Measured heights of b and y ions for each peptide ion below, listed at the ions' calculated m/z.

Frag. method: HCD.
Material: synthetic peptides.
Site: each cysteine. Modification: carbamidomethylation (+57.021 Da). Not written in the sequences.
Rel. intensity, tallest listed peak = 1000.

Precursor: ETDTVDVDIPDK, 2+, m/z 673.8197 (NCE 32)
147.1128 89 y1
231.0975 62 b2
262.1397 93 y2
346.1245 17 b3
359.1925 1000 y3
447.1722 29 b4
472.2766 171 y4
587.3035 79 y5
661.2675 4 b6
686.3719 89 y6
760.3359 5 b7
801.3989 346 y7
900.4673 119 y8
1001.5150 60 y9
1116.5419 73 y10
1217.5896 5 y11

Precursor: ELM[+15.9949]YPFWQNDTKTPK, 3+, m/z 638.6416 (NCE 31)
147.1128 591 y1
243.1339 158 b2
244.1656 1000 y2
345.2133 116 y3
390.1693 101 b3
559.2855 218 y9²⁺
574.3559 129 y5
632.8196 159 y10²⁺
681.3461 964 y11²⁺
689.3828 114 y6
762.8777 348 y12²⁺
803.4258 217 y7
836.3954 190 y13²⁺
892.9374 94 y14²⁺
931.4843 219 y8
1117.5636 238 y9
1264.6321 81 y10

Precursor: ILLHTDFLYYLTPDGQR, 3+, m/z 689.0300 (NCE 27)
175.1190 25 y1
227.1754 38 b2
286.6430 289 y5²⁺
337.1668 122 y6²⁺
360.1990 197 y3
475.2259 81 y4
558.8080 104 b9²⁺
572.2787 1000 y5
640.3397 88 b10²⁺
673.3264 680 y6
693.3930 34 b6
747.4056 100 b12²⁺
786.4105 316 y7
840.4614 172 b7
949.4738 167 y8
953.5455 312 b8
1112.5371 55 y9
1116.6088 450 b9
1279.6721 226 b10
1392.7562 39 b11